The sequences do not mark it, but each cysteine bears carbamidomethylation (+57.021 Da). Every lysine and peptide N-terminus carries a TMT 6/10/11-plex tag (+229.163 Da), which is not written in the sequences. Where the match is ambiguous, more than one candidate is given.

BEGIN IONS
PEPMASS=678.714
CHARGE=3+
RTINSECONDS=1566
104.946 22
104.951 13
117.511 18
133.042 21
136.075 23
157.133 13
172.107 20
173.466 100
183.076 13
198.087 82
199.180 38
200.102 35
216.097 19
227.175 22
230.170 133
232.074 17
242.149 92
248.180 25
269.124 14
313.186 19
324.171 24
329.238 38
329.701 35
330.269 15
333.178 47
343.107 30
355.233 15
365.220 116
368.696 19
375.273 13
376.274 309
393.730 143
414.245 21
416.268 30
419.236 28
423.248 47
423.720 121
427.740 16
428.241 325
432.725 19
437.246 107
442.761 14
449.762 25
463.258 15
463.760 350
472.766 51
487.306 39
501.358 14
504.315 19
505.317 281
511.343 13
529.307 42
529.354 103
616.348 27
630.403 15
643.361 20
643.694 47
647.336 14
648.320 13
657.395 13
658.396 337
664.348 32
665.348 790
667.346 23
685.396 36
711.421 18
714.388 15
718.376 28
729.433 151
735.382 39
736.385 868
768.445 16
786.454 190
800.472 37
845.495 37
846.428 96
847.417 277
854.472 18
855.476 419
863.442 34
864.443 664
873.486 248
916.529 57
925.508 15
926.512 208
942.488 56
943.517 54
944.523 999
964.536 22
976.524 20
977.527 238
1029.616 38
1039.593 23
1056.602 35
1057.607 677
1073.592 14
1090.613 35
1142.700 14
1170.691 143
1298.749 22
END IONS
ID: VSIEAGSALIQACEK
Estimated probability: 0.99
Theoretical neutral mass: 2033.1233 Da
Bonds covered: 14 of 14
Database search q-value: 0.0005
From protein: NADH-ubiquinone oxidoreductase 78 kDa subunit, mitochondrial (CTHT_0005960, G0RYA1)
Location: 50-64
Species: Chaetomium thermophilum
Observed mass: 2033.120 Da
Fragment matches: 133.042 -> imm C(cam), 172.107 -> QA-CO internal, 198.087 -> AGS-H2O internal, 199.180 -> LI-CO internal, 200.102 -> QA internal, 216.097 -> AGS internal, 227.175 -> LI internal, 230.170 -> cleaved tag, 232.074 -> AC internal, 242.149 -> IQ internal, 313.186 -> IQA internal, 324.171 -> y3-H2O++, 329.238 -> b1+, 333.178 -> y3++, 355.233 -> LIQ internal, 368.696 -> y4++, 376.274 -> y1+, 416.268 -> b2+, 423.720 -> y5-H2O++, 432.725 -> y5++, 487.306 -> y2-H2O+, 501.358 -> a3+, 505.317 -> y2+, 511.343 -> b3-H2O+, 529.354 -> b3+, 630.403 -> a4+, 647.336 -> y3-H2O+, 648.320 -> y3-NH3+, 658.396 -> b4+, 665.348 -> y3+, 711.421 -> b5-H2O+, 718.376 -> y4-H2O+, 729.433 -> b5+, 736.385 -> y4+, 768.445 -> b6-H2O+, 786.454 -> b6+, 845.495 -> a7+, 846.428 -> y5-H2O+, 847.417 -> y5-NH3+, 855.476 -> b7-H2O+, 864.443 -> y5+, 873.486 -> b7+, 916.529 -> a8+, 926.512 -> b8-H2O+, 944.523 -> b8+, 977.527 -> y6+, 1029.616 -> a9+, 1039.593 -> b9-H2O+, 1057.607 -> b9+, 1073.592 -> y7-NH3+, 1090.613 -> y7+, 1142.700 -> a10+, 1170.691 -> b10+, 1298.749 -> b11+

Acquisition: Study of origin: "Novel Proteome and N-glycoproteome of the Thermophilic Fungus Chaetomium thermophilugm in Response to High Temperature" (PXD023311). Sampled organism(s): Thermochaetoides thermophila. The study asks how the thermophilic fungus Chaetomium thermophilum adapts to high temperature. Mycelia grown for 3 days at the minimum, optimum and maximum growth temperatures (30, 50 and 55 °C) were compared by TMT-labelled quantitative proteomics and HILIC-enriched N-glycoproteomics. The sample: strain: CGMCC 3.17990; material: mycelium; medium: CCM medium; time: 3 days growth; temperature: 30, 50 and 55 °C mixed in one TMT set; fraction: 5. Proteolysis was carried out with trypsin. For these measurements the instrument was Q Exactive Plus and fragmentation was done by HCD.